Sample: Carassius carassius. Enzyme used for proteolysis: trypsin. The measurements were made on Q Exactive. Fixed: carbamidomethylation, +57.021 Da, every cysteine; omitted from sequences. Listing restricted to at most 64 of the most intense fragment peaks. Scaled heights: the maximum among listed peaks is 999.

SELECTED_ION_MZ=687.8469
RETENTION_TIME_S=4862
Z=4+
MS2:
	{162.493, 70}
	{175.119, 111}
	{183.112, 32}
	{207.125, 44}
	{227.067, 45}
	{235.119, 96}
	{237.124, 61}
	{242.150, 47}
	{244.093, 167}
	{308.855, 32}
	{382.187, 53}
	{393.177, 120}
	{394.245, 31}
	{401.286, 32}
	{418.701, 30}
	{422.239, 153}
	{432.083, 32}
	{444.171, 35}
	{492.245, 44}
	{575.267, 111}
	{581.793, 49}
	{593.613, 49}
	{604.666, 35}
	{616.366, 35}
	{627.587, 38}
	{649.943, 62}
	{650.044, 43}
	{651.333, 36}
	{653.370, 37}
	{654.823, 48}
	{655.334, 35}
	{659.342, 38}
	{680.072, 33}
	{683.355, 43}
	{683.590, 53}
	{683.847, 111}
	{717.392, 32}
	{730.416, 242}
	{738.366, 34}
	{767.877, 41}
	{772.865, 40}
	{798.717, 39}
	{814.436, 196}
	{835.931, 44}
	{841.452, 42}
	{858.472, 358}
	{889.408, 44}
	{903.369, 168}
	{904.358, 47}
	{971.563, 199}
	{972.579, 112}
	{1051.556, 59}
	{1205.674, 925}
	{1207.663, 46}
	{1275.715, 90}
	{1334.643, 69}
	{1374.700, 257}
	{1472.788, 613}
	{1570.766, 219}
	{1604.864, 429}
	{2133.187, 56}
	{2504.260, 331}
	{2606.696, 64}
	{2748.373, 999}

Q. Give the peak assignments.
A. 2748.373 = precursor; 1205.674 = y10; 1604.864 = y13; 858.472 = y7; 730.416 = y6; 971.563 = y8; 903.369 = b8; 244.093 = b2; 175.119 = y1; 683.847 = precursor-NH3⁴⁺ M+1; 683.590 = precursor-NH3⁴⁺; 227.067 = b2-NH3; 889.408 = b15²⁺; 683.355 = y17³⁺; 841.452 = y7-NH3; 444.171 = b4; 616.366 = y5; 401.286 = y3

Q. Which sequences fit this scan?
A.
#1 DQAEKESDLQHYVPHLQNNTILR: 0.99

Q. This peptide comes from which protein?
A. Eukaryotic translation initiation factor 3 subunit A (LOC113057130, A0A6P6L9C3, Carassius auratus), residues 416 to 438.

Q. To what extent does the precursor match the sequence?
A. Using the theoretical m/z of 687.8480, one obtains an error of -1.5 ppm.

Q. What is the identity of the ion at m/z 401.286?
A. Ion: y3. m/z: 401.286. Corresponds to the last 3 residues (ILR), charge 1+.

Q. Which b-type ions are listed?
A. b2, b4, b8 and b15.